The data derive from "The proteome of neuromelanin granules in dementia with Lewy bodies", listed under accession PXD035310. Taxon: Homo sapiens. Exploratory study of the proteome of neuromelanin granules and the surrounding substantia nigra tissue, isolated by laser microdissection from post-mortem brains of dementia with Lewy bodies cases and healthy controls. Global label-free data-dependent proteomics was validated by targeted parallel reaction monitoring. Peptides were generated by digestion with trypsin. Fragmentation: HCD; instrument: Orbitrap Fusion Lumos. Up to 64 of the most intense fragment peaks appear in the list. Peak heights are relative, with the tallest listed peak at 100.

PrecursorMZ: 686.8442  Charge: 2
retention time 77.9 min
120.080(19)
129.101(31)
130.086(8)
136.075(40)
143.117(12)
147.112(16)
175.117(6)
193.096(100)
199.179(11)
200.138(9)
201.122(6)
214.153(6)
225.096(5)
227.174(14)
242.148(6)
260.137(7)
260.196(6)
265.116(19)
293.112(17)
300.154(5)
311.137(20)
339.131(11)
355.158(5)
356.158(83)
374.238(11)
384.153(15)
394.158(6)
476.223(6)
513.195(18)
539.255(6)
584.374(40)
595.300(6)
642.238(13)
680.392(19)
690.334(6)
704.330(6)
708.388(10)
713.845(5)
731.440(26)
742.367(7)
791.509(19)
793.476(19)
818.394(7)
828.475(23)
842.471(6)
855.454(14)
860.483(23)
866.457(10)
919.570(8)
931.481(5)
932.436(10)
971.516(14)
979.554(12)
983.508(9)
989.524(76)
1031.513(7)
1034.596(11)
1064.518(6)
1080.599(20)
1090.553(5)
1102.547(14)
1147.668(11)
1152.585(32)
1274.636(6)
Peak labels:
m/z 147.112: y1 +K
m/z 260.196: y2 +L
m/z 374.238: y3 +N
m/z 584.374: y5 +PI
m/z 731.440: y6 +F
m/z 860.483: y7 +E
m/z 989.524: y8 +E
m/z 1152.585: y9 +Y
m/z 384.153: b2 +(cam)-YY
m/z 513.195: b3 +E
m/z 642.238: b4 +E
m/z 129.101: y1-H2O
m/z 130.086: y1-NH3
m/z 842.471: y7-H2O
m/z 971.516: y8-H2O
m/z 193.096: a1
m/z 356.158: a2
m/z 265.116: YE-CO internal
m/z 293.112: YE internal
m/z 120.080: imm F
m/z 136.075: imm Y
Hits:
- (cam)-YYEEFPINLK, 0.85
- anything else, 0.15
Molecular formula: C66H93N13O19; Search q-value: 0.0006; Protein: N-acetylgalactosamine-6-sulfatase (GALNS, P34059); Residues: 190-199; Observed mass: 1371.674 Da; Residues the ladder does not order: P6-I7